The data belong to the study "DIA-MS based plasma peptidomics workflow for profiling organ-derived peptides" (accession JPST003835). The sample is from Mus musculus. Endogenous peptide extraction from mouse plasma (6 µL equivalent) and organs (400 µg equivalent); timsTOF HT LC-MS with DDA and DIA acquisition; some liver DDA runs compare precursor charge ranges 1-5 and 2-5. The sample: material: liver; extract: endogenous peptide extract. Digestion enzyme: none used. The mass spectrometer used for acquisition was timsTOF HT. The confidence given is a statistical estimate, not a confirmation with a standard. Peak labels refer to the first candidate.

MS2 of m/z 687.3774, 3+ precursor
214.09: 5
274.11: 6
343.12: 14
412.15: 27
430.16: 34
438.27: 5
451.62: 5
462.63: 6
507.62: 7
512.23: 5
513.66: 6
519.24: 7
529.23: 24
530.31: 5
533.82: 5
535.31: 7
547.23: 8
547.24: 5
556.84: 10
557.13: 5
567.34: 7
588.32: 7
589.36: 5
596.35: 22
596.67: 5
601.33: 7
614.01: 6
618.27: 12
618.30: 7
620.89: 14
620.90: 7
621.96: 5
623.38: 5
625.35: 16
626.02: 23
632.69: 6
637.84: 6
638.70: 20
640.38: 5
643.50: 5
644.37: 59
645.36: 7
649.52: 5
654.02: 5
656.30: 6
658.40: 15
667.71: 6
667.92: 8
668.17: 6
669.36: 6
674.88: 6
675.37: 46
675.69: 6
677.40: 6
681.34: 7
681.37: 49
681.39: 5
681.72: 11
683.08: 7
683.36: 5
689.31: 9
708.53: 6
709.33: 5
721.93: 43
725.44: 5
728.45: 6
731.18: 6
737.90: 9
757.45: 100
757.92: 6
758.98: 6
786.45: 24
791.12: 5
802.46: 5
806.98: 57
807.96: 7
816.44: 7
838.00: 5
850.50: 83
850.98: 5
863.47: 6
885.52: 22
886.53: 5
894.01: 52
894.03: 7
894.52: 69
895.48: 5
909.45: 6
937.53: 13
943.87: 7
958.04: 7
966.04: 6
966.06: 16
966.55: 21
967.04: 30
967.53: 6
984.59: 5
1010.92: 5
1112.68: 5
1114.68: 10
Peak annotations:
| m/z | ion |
|---|---|
| 343.12 | b4-H2O |
| 430.16 | b5-H2O |
| 519.24 | a6 |
| 529.23 | b6-H2O |
| 547.24 | b6 |
| 556.84 | y9^2 |
| 588.32 | b12^2 |
| 596.35 | y16^3 |
| 618.27 | b7 |
| 620.89 | y10^2 |
| 625.35 | y17^3 |
| 637.84 | b13^2 |
| 640.38 | y5-H2O |
| 644.37 | y18^3 |
| 658.40 | y5 |
| 677.40 | y11-H2O^2 |
| 681.37 | prec-H2O^3 |
| 689.31 | b8 |
| 721.93 | y12^2 |
| 757.45 | y13^2 |
| 786.45 | y6 |
| 806.98 | y14^2 |
| 850.50 | y15^2 |
| 885.52 | y7 |
| 894.01 | y16^2 |
| 894.52 | y16^2 iso1 |
| 937.53 | y17^2 |
| 966.04 | y18^2 |
| 984.59 | y8 |
| 1112.68 | y9 |
Possible sequences: {"(+42.01)-SGSSSVAAMKKVVQQLRLE": "confident, 99%"}
Formula: C87H154N26O29S | Precursor mass error: +0.4 ppm | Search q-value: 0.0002 | Taxon: Mus musculus | Observed mass: 2059.110 Da | Order taken from the database: Q15-E19